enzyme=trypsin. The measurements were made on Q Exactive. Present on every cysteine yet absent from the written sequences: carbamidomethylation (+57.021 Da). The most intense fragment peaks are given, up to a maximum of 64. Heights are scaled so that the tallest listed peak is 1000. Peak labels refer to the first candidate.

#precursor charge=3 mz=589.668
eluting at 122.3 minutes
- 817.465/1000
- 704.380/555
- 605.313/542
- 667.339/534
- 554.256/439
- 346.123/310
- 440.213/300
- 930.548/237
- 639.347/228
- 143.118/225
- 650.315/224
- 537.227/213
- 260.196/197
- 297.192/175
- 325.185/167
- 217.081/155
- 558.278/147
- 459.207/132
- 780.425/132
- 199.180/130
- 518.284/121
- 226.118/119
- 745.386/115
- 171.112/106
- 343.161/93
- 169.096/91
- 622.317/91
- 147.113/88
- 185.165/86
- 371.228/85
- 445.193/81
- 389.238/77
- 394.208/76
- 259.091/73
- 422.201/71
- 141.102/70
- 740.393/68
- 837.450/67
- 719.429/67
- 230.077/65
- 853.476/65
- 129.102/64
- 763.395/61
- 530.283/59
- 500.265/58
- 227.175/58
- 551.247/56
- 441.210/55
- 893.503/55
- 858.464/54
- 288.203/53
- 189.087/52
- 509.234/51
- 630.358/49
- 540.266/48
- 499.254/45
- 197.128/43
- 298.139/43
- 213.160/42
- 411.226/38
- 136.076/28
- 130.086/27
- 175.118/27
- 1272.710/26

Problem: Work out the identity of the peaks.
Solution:
y1: 147.113
y2: 260.196
y3: 389.238
y4: 518.284
y5: 605.313
y6: 704.380
y7: 817.465
y8: 930.548
y11: 1272.710
b2: 171.112
b9: 837.450
y1-H2O: 129.102
y1-NH3: 130.086
y3-H2O: 371.228
a2: 143.118
internal-PAG: 226.118
internal-VPAG: 325.185
internal-DNL: 343.161
internal-SEE: 346.123
internal-PAGVD: 440.213
internal-VSEE: 445.193
internal-SEEI: 459.207
internal-PAGVDN: 554.256

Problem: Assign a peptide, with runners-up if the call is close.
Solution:
  AVPAGVDNLILVSEEIK [0.99]